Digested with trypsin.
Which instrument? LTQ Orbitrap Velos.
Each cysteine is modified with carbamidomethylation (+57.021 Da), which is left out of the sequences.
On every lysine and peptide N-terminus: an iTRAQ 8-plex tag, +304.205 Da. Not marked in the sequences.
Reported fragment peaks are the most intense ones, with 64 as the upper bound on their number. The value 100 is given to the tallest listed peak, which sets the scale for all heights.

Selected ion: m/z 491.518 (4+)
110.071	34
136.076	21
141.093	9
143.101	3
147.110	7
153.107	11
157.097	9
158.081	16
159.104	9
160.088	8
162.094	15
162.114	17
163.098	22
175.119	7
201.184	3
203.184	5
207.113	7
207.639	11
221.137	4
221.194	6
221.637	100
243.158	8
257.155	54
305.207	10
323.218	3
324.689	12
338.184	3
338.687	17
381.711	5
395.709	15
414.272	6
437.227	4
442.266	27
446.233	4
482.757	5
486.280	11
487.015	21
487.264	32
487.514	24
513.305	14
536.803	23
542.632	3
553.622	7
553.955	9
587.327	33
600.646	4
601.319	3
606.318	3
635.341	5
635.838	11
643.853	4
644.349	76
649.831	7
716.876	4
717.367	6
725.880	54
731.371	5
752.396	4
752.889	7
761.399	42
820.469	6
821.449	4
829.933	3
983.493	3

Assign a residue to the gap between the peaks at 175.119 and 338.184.
Gap 163.065: tyrosine (Y), residue mass 163.063.

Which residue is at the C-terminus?
Arginine (R)

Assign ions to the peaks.
110.071 H immonium, 136.076 Y immonium, 175.119 y1, 221.637 b1^2, 257.155 b2^2, 338.184 y2, 338.687 b3^2, 395.709 b4^2, 414.272 a1, 437.227 b5-H2O^2, 442.266 b1, 446.233 b5^2, 486.280 y5^2, 487.015 parent-H2O^4, 487.264 parent-NH3^4, 487.514 parent-NH3^4 iso1, 513.305 b2, 536.803 y6^2, 542.632 b9^3, 587.327 y7^2, 635.341 y8-H2O^2, 635.838 y8-NH3^2, 644.349 y8^2, 716.876 y9-H2O^2, 717.367 y9-NH3^2, 725.880 y9^2, 752.396 y10-H2O^2, 752.889 y10-NH3^2, 761.399 y10^2

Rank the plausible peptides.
{"HAYNTTSNKYR": "99%"}

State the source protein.
60S ribosomal protein L34 (PTTT1_LOCUS48742, A0A8J9SEQ3), residues 13 to 23.